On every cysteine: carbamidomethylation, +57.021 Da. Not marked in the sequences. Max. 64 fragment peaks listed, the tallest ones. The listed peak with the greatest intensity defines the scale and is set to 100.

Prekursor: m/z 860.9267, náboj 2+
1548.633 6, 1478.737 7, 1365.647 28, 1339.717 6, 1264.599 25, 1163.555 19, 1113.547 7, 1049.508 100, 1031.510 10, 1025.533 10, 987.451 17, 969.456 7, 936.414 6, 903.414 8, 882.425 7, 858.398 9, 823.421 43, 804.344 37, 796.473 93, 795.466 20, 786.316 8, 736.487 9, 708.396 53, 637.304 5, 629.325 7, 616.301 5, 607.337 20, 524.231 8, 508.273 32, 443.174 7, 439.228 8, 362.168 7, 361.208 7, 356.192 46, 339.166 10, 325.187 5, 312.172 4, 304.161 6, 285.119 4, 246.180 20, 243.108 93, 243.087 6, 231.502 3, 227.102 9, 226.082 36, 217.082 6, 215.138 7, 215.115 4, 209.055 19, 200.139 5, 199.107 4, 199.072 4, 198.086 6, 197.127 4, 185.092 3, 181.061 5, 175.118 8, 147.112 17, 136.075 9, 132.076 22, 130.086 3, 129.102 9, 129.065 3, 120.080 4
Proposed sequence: NQLTTNPEN[+0.9840]TVFDVK, probability 0.99
Share of listed intensity explained: 63%
Measured neutral mass: 1719.839 Da
What each peak is:
120.080,imm F
129.102,y1-H2O
130.086,y1-NH3
147.112,y1
197.127,int LT-H2O
199.072,int N[+0.9840]T-H2O
199.107,int PE-CO
215.115,a2
215.138,int LT
217.082,int N[+0.9840]T
226.082,b2-NH3
227.102,int PE
243.108,b2
246.180,y2
339.166,b3-NH3
356.192,b3
361.208,y3
362.168,int VFD
439.228,b4-H2O
443.174,int PEN[+0.9840]T
508.273,y4
607.337,y5
708.396,y6
823.421,y7
1031.510,y9-H2O
1049.508,y9
1163.555,y10
1264.599,y11
1365.647,y12
1478.737,y13

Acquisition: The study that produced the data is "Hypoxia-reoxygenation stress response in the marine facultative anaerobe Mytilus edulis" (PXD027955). The material is from Mytilus edulis. Sample details: material: digestive gland mitochondria; extract: phosphoprotein enrichment; treatment: normoxic control. Enzyme: trypsin. Spectrometer: Q Exactive.